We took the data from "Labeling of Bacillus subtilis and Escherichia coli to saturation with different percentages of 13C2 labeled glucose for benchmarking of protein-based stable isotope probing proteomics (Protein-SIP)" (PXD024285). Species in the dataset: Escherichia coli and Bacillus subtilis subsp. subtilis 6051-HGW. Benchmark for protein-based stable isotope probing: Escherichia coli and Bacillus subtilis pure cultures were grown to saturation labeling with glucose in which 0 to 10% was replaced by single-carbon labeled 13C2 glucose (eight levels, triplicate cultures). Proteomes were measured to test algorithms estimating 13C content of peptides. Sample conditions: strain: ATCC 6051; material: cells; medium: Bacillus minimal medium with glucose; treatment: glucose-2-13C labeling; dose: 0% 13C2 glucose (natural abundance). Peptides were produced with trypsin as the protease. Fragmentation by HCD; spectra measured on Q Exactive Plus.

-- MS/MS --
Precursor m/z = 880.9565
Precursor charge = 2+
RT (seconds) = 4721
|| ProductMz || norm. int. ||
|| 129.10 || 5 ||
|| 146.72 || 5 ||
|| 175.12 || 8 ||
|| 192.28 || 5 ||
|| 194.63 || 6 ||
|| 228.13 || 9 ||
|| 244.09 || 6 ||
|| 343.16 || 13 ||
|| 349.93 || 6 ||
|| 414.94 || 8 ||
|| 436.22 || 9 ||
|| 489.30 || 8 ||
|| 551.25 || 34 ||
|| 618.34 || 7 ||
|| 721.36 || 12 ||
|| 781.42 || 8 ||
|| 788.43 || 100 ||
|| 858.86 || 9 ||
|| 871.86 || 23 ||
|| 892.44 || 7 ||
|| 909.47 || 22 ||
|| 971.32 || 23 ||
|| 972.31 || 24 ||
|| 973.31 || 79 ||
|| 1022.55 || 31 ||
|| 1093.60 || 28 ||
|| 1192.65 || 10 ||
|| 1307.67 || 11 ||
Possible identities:
* EPVQDVAIQYEGTIAK [99%]
Theoretical neutral mass: 1759.8992 Da | Error: -0.4 ppm | Bond coverage: 8 of 15 | Protein: D-3-phosphoglycerate dehydrogenase (serA, P35136) | Residues: 342-357 | Taxon: Bacillus subtilis | Measured neutral mass: 1759.898 Da | Order not fixed by the main ion series: E1-Q4, G12-K16
Annotated peaks:
551.25 → b5-18
1022.55 → y9
1093.60 → y10
909.47 → y8
343.16 → VQD internal
721.36 → b7-18
1307.67 → y12
1192.65 → y11
436.22 → b4-18
781.42 → y7
489.30 → y5
892.44 → y8-17
618.34 → y6
129.10 → y1-18